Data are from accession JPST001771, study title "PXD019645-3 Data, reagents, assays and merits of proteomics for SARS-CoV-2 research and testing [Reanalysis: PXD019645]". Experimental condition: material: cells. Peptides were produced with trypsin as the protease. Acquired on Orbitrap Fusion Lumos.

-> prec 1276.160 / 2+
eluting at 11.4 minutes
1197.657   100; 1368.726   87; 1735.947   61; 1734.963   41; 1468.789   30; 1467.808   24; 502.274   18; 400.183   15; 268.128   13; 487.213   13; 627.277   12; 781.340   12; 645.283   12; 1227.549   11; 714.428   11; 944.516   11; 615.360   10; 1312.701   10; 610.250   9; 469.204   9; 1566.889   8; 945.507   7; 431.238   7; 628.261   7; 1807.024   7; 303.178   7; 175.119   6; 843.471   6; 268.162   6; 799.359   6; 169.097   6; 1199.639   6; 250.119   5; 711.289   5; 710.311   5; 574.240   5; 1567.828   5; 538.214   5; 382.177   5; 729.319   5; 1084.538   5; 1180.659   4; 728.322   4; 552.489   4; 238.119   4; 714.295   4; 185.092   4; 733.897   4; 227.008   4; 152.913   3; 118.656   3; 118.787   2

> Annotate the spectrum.
y1 +R (175.119), y2 +Q (303.178), y3 +Q (431.238), y4 +A (502.274), y5 +L (615.360), y6 +V (714.428), y7 +E (843.471), y8 +T (944.516), y11 +PGV (1197.657), y13 +GN (1368.726), y14 +V (1467.808), y17 +PAV (1734.963), b12 (1084.538), b8-H2O (728.322), b9-H2O (799.359), int. AP (169.097), int. PS (185.092), int. PSTN (400.183), int. PSTNS (487.213)

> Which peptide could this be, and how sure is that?
  TAPSTNSSAPAVVGNPGVTEVLAQQR (0.99)

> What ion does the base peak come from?
Ion: y11. m/z: 1197.657. Corresponds to the last 11 residues (PGVTEVLAQQR), charge 1+.

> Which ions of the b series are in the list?
b12.

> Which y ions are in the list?
y1, y2, y3, y4, y5, y6, y7, y8, y11, y13, y14 and y17.

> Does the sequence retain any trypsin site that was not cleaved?
Missed sites: 0.